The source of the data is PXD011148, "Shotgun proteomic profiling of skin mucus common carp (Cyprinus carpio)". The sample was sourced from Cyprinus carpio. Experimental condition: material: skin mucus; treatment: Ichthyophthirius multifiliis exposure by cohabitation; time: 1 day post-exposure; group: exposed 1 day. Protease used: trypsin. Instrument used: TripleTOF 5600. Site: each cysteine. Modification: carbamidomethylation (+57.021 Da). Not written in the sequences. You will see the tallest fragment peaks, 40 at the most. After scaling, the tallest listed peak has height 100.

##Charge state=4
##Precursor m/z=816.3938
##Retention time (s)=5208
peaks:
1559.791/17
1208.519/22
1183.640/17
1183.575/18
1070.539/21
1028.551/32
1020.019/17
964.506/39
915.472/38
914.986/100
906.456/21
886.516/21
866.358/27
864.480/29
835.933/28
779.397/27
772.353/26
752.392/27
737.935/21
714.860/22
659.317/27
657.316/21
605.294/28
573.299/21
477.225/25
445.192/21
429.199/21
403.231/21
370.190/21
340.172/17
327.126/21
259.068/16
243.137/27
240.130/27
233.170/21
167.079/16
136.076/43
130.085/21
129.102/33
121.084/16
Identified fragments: y3 (403.231), y5 (605.294), y13^2 (779.397), y14^2 (835.933), y16^2 (914.986), y17^2 (964.506), y18^2 (1028.551), y16-17^2 (906.456), y18-17^2 (1020.019), immonium Y (136.076)
Interpretation: YSSM[+15.9949]LNGYQM[+15.9949]QVTGLEQQLGQLRSDLDR
Posterior probability: 90%
Formula: C136H220N40O49S2; Share of listed intensity explained: 34%; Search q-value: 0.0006; Order not shown by the fragments: Y1-M10, T13-G14, E16-R23, S24-D25, L26-R28